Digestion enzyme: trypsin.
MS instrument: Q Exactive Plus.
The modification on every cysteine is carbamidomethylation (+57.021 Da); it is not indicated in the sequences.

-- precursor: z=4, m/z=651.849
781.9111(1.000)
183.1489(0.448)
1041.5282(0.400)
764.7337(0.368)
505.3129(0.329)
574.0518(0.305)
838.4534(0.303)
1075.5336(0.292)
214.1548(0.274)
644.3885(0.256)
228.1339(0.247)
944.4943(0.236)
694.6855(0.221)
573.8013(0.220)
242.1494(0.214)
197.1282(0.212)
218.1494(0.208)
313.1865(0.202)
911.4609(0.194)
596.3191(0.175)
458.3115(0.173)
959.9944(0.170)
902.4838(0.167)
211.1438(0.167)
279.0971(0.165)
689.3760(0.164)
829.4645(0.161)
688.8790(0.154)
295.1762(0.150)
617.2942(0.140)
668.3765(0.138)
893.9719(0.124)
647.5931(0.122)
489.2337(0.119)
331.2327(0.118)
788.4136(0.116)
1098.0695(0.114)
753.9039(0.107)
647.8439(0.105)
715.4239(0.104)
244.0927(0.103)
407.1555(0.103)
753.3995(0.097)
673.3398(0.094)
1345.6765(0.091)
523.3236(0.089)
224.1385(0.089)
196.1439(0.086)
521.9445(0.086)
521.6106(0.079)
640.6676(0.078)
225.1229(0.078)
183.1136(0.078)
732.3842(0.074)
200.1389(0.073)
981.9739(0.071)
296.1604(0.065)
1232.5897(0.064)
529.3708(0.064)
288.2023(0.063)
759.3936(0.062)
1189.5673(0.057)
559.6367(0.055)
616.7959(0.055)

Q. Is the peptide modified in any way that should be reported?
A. No.

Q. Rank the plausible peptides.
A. QLAPIYDQLGEAFKDRDDVVIAK
Confidence in the match: very strong

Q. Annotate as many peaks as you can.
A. 218.1494 y2, 331.2327 y3, 529.3708 y5, 688.8790 y12^2, 753.3995 y13^2, 781.9111 y14^2, 521.6106 y14^3, 838.4534 y15^2, 902.4838 y16^2, 959.9944 y17^2, 1041.5282 y18^2, 694.6855 y18^3, 1098.0695 y19^2, 732.3842 y19^3, 764.7337 y20^3, 573.8013 y20^4, 788.4136 y21^3, 242.1494 b2, 313.1865 b3, 523.3236 b5, 200.1389 y2-18, 893.9719 y16-17^2, 224.1385 b2-18, 225.1229 b2-17, 295.1762 b3-18, 296.1604 b3-17, 505.3129 b5-18, 668.3765 b6-18, 911.4609 b8-18, 214.1548 a2, 647.5931 prec-17^4, 183.1489 internal PI-28, 211.1438 internal PI, 244.0927 internal DQ, 279.0971 internal YD, 407.1555 internal YDQ, 489.2337 internal PIYD, 617.2942 internal PIYDQ, 521.9445 y14^3 iso1, 574.0518 y20^4 iso1, 647.8439 prec-17^4 iso1, 689.3760 y12^2 iso1, 753.9039 y13^2 iso1